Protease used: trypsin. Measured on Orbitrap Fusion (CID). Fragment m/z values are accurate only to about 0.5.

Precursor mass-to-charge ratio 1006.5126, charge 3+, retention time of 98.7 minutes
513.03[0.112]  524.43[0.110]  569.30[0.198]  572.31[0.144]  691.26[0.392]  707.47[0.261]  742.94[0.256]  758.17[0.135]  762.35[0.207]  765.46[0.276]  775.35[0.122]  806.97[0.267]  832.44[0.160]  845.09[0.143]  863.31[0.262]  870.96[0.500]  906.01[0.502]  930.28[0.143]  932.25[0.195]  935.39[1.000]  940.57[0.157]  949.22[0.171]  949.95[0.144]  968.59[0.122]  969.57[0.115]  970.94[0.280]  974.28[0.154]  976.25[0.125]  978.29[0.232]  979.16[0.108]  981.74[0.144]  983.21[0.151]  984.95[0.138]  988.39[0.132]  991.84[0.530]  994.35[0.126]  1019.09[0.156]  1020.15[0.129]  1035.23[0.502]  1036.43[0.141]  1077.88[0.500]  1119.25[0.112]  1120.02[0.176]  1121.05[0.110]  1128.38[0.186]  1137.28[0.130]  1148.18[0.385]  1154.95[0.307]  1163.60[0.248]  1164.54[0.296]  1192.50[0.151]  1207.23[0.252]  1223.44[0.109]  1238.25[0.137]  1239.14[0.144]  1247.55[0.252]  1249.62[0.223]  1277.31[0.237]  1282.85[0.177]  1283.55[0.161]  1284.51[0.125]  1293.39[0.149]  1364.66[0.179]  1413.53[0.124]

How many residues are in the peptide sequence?
24 amino acid residues.

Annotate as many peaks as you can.
569.30 b8^2+ | 572.31 b3 | 691.26 y5 | 707.47 b10^2+ | 742.94 b11^2+ | 762.35 y6 | 806.97 b12^2+ | 863.31 y7 | 870.96 b13^2+ | 935.39 b14^2+ | 978.29 y8 | 979.16 y8 isotope | 991.84 b15^2+ | 1035.23 y9 | 1077.88 b17^2+ | 1128.38 b18^2+ | 1137.28 b8 | 1148.18 y10 | 1154.95 b19-H2O^2+ | 1192.50 b20^2+ | 1223.44 y21^2+ | 1249.62 b21^2+ | 1277.31 y11 | 1413.53 b10

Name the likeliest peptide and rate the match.
1. (tmt)-QVDSHVELFEAQQELGDTAGNSGK(tmt) [very strong]

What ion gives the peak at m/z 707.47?
m/z: 707.47 | Ion: b10^2+ | Description: the first 10 residues (QVDSHVELFE), charge 2+

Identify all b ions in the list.
b3, b8, b10, b11, b12, b13, b14, b15, b17, b18, b20 and b21.